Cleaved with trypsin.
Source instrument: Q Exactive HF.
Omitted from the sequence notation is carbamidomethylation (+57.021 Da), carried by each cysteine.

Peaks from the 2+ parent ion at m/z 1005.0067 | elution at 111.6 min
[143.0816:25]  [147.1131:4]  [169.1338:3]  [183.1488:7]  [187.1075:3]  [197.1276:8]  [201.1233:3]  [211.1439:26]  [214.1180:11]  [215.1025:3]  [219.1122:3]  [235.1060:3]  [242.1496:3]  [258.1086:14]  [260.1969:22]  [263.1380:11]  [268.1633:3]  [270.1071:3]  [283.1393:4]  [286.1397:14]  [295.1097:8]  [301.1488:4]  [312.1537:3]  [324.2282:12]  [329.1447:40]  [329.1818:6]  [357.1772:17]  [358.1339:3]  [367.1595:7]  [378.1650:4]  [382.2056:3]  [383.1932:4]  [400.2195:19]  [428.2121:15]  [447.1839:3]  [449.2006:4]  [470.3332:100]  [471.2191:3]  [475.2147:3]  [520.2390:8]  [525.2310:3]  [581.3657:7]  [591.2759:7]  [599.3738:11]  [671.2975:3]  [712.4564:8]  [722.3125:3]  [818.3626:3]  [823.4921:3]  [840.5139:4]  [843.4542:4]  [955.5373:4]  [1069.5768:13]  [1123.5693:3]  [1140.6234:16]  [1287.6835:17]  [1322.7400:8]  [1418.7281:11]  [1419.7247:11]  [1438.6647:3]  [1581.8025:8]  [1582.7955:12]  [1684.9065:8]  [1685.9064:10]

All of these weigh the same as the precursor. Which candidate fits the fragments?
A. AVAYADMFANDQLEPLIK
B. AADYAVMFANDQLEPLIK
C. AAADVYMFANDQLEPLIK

C
Matched b and y ions per candidate: 14 for A, 15 for B and 18 for C.

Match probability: 0.99
Identified fragments:
| m/z | ion |
|---|---|
| 147.1131 | y1 |
| 260.1969 | y2 |
| 470.3332 | y4 |
| 599.3738 | y5 |
| 712.4564 | y6 |
| 840.5139 | y7 |
| 955.5373 | y8 |
| 1069.5768 | y9 |
| 1140.6234 | y10 |
| 1287.6835 | y11 |
| 1418.7281 | y12 |
| 1581.8025 | y13 |
| 143.0816 | b2 |
| 214.1180 | b3 |
| 329.1447 | b4 |
| 428.2121 | b5 |
| 591.2759 | b6 |
| 722.3125 | b7 |
| 581.3657 | y5-H2O |
| 823.4921 | y7-NH3 |
| 301.1488 | a4 |
| 400.2195 | a5 |
| 183.1488 | int(PL-CO) |
| 187.1075 | int(DV-CO) |
| 211.1439 | int(PL) |
| 215.1025 | int(DV) |
| 219.1122 | int(FA) |
| 242.1496 | int(QL) |
| 258.1086 | int(AAD) |
| 263.1380 | int(VY) |
| 286.1397 | int(ADV) |
| 295.1097 | int(YM) |
| 324.2282 | int(PLI) |
| 357.1772 | int(DQL) |
| 358.1339 | int(NDQ) |
| 378.1650 | int(DVY) |
| 449.2006 | int(ADVY) |
| 471.2191 | int(NDQL) |
| 1419.7247 | y12 M+1 |
| 1582.7955 | y13 M+1 |